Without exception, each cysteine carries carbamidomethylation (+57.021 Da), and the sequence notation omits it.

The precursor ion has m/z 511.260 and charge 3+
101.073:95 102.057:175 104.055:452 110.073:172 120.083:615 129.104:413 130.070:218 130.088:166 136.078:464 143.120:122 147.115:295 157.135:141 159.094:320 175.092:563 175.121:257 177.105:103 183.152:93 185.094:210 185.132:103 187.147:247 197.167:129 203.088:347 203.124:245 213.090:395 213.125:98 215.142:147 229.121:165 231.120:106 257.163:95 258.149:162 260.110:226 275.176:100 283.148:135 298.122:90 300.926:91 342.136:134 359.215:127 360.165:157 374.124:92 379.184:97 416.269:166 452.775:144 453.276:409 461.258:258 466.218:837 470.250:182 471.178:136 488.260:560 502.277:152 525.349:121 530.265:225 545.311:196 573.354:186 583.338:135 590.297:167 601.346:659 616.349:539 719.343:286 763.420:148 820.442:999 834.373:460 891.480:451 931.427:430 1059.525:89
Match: KMVEIPDEEWQK (almost certain, 99%)
Calculated mass: 1530.7388 Da; Matched intensity: 43%; Cleavages seen: 9 of 11; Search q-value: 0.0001; Residues whose order the peaks leave open: K1-V3
Ion assignments:
101.073 95 immonium Q
102.057 175 immonium E
104.055 452 immonium M
110.073 172 ?
120.083 615 ?
129.104 413 y1-H2O
130.070 218 ?
130.088 166 y1-NH3
136.078 464 ?
143.120 122 ?
147.115 295 y1
157.135 141 ?
159.094 320 immonium W
175.092 563 ?
175.121 257 ?
177.105 103 ?
183.152 93 ?
185.094 210 ?
185.132 103 ?
187.147 247 ?
197.167 129 ?
203.088 347 ?
203.124 245 ?
213.090 395 ?
213.125 98 ?
215.142 147 ?
229.121 165 ?
231.120 106 ?
257.163 95 y2-H2O
258.149 162 y2-NH3
260.110 226 ?
275.176 100 y2
283.148 135 ?
298.122 90 ?
300.926 91 ?
342.136 134 int PDE
359.215 127 b3
360.165 157 int MVE
374.124 92 int DEE
379.184 97 ?
416.269 166 ?
452.775 144 ?
453.276 409 ?
461.258 258 y3
466.218 837 y7++
470.250 182 b4-H2O
471.178 136 int PDEE
488.260 560 b4
502.277 152 ?
525.349 121 ?
530.265 225 ?
545.311 196 ?
573.354 186 a5
583.338 135 b5-H2O
590.297 167 y4
601.346 659 b5
616.349 539 ?
719.343 286 y5
763.420 148 ?
820.442 999 ?
834.373 460 y6
891.480 451 ?
931.427 430 y7
1059.525 89 ?
Probably co-isolated: MAGFAEQLR, 2+, precursor 511.77. Ions: y1 175.121, b2 203.088, b3 260.110, y3 416.269, y4 545.311, y5 616.349, y6 763.420, y7 820.442, y8 891.480

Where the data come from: Experimental condition: material: bacterial cells; medium: meat simulation medium; time: exponential growth phase. Enzyme: trypsin. Instrument and fragmentation method: Q Exactive HF-X, HCD.